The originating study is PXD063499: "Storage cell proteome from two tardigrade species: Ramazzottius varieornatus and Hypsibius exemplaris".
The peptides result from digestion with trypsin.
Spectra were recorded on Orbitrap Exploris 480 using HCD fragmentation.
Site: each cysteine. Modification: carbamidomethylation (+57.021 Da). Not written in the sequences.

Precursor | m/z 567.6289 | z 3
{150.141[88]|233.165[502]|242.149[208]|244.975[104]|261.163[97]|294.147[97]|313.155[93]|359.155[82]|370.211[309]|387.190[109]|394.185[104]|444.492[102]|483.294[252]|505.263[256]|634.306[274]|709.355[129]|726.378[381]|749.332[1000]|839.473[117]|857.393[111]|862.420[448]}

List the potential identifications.
#1 IQQIENLLDETQEK (prob. 0.99)

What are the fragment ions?
242.149: b2 | 359.155: ETQ internal | 370.211: b3 | 387.190: y3-17 | 483.294: b4 | 505.263: y4 | 634.306: y5 | 709.355: b6-17 | 726.378: b6 | 749.332: y6 | 839.473: b7 | 862.420: y7

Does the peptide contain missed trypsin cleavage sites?
The peptide contains none.